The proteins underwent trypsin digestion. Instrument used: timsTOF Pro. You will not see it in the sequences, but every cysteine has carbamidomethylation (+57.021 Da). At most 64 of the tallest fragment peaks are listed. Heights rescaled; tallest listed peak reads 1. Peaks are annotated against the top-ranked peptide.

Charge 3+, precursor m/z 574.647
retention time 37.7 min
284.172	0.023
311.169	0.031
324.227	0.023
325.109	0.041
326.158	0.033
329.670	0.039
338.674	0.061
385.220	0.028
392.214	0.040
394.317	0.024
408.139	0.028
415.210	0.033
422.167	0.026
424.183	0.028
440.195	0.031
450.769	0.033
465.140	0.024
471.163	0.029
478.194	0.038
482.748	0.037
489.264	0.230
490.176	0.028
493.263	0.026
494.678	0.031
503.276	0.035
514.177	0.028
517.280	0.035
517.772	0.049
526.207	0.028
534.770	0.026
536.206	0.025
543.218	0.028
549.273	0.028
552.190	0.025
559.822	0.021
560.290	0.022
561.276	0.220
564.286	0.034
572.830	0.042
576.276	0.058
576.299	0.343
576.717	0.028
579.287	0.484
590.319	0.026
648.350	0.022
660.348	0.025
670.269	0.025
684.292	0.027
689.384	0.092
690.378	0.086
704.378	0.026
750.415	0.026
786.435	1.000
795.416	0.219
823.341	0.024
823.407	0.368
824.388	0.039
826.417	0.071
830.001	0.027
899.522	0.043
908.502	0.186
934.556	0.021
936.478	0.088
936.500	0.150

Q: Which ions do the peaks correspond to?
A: {"y4": 392.214, "y5 +P": 489.264, "y6 +S": 576.299, "y7 +I": 689.384, "y8 +P": 786.435, "y9 +L": 899.522, "b5": 579.287, "b6²⁺ +P": 338.674, "b7 +F": 823.407, "b8 +L": 936.500, "b9²⁺ +P": 517.280, "b5-H2O": 561.276, "b6-H2O²⁺": 329.670, "a7": 795.416, "a8": 908.502, "int LPI": 324.227}

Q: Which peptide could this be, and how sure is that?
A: RATYSPFLPISPSTGK
Estimated probability: 99%

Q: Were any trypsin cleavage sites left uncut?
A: The chain stayed uncut after R1, which makes 1.

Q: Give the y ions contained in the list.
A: y4, y5, y6, y7, y8 and y9.

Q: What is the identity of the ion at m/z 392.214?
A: At m/z 392.214: y4, corresponding to the last 4 residues (STGK), charge 1+.

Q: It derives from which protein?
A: Lysine--tRNA ligase (lysS, B8GXH3), residues 210 to 225.